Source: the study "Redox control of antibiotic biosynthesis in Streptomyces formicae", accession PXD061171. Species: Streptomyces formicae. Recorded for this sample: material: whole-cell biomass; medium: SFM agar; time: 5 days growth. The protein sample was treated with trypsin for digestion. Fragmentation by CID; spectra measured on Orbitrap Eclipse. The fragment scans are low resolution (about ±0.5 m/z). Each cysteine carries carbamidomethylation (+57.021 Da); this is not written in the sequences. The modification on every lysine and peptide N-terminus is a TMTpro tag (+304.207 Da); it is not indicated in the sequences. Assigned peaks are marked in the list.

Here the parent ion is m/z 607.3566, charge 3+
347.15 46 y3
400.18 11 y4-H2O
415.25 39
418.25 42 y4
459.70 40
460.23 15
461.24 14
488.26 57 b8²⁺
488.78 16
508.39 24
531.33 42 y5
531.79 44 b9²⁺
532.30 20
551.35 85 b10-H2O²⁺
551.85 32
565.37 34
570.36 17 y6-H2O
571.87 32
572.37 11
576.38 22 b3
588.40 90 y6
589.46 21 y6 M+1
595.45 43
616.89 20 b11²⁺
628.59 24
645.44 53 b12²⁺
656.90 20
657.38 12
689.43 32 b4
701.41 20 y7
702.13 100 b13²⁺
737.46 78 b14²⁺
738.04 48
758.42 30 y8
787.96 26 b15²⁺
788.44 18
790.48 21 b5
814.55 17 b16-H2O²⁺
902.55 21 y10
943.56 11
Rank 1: TAVITGAGSGIGLATAR [99%]
Chemical formula: C72[13C]7H139N21[15N]2O25; Calculated mass: 1819.0488 Da; Matched intensity: 66%; Precursor neutral mass: 1819.048 Da; Residues the ladder does not order: T1-V3, G6-A7, A16-R17